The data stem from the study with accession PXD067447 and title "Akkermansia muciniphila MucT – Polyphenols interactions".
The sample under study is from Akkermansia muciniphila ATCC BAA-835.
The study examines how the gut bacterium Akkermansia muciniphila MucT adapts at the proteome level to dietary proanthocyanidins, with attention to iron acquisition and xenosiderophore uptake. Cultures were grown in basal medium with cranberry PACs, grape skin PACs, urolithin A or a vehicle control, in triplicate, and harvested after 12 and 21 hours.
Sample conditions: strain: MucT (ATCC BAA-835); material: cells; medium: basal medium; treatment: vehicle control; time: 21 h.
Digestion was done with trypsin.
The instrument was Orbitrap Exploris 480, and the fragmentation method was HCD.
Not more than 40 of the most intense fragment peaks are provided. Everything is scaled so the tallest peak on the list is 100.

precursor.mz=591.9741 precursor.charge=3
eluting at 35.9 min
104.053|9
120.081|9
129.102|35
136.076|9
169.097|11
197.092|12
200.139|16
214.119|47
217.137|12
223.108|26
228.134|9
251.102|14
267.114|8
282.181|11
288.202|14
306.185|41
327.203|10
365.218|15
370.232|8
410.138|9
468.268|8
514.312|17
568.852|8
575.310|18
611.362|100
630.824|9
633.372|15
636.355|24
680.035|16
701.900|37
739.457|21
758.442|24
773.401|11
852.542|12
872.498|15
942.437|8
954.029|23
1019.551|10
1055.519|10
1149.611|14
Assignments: 288.202 y2 +LR | 1149.611 y9 | 575.310 y9²⁺ | 251.102 b2 +SY | 630.824 y10-NH3²⁺ | 223.108 a2 | 104.053 immonium M | 120.081 immonium F | 136.076 immonium Y
Ranking: {"SYVFQPYQMVKDLR": "low"}
Probable second peptide in the scan: VNLMYDILHEGNIIKPPKGGR, 4+, precursor 591.83. Ions: 214.119 b2 | 327.203 b3 | 514.312 y5 | 611.362 y6 | 739.457 y7 | 852.542 y8